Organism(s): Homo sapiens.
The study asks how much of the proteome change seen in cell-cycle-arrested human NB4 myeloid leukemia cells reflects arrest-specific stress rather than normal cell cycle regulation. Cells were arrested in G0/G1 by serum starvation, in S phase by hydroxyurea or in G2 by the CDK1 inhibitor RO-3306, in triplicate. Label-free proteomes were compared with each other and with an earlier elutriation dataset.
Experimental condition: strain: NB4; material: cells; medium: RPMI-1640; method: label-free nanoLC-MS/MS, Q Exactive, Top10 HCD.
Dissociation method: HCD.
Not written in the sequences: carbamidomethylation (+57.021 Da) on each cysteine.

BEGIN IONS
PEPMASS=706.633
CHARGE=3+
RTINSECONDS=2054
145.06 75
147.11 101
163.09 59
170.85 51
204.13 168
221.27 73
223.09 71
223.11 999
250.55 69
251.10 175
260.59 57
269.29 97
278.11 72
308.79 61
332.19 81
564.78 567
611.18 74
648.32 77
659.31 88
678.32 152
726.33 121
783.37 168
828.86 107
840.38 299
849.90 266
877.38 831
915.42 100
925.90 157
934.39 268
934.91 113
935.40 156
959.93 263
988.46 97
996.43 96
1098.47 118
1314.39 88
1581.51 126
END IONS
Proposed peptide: SYNPGSHGGYGGGSGGGSSYQGK [fairly confident, 90%]
Mods: none | Calculated mass: 2116.8835 Da | Matched intensity: 57% | Cleavages seen: 10 of 22 | Residues the ladder does not order: S1-Y2, G5-Y10, G11-S14, G17-Y20
Annotation: a2 at 223.11; y20++ at 877.38; y9 at 840.38; y21++ at 934.39; b2 at 251.10; y8 at 783.37; y2 at 204.13; y21-NH3++ at 925.90; y7 at 726.33; y13 at 1098.47; y19++ at 828.86; y1 at 147.11; y3 at 332.19; int. GS at 145.06; int. YN at 278.11